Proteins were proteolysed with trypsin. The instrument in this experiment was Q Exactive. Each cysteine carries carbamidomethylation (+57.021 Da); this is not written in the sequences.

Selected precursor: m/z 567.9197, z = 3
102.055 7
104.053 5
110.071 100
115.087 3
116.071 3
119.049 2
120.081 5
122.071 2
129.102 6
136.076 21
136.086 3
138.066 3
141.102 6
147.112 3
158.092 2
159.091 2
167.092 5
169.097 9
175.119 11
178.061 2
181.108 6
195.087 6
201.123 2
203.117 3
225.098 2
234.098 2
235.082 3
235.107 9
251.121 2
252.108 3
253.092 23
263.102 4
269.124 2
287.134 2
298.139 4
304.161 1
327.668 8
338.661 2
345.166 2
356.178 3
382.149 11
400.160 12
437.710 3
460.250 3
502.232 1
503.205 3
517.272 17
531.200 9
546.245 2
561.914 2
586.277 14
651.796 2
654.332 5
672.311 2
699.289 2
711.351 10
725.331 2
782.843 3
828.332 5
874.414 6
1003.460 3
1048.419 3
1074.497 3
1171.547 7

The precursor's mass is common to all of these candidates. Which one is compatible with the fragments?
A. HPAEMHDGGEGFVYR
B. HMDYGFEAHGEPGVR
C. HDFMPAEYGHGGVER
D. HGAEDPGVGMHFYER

Option C. Matched ions (b and y): 3 for A, 2 for B, 24 for C and 4 for D.

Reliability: very strong
Peak annotations: y1 +R at 175.119 | y2 +E at 304.161 | y4 +GV at 460.250 | y5 +G at 517.272 | y6 +H at 654.332 | y6^2+ at 327.668 | y7 +G at 711.351 | y7^2+ at 356.178 | y8 +Y at 874.414 | y8^2+ at 437.710 | y9 +E at 1003.460 | y9^2+ at 502.232 | y10 +A at 1074.497 | y11 +P at 1171.547 | y11^2+ at 586.277 | y12^2+ +M at 651.796 | y13^2+ +F at 725.331 | y14^2+ +D at 782.843 | b2 +HD at 253.092 | b3 +F at 400.160 | b4 +M at 531.200 | b6 +PA at 699.289 | b7 +E at 828.332 | b9 +YG at 1048.419 | y1-NH3 at 158.092 | y2-NH3 at 287.134 | b2-H2O at 235.082 | b3-H2O at 382.149 | a2 at 225.098 | a4 at 503.205 | precursor-H2O^3+ at 561.914 | int. PA-CO at 141.102 | int. GH-CO at 167.092 | int. PA at 169.097 | int. GH at 195.087 | int. DF-CO at 235.107 | int. GHG at 252.108 | int. DF at 263.102 | int. PAE at 298.139 | E immonium at 102.055 | M immonium at 104.053 | H immonium at 110.071 | F immonium at 120.081 | Y immonium at 136.076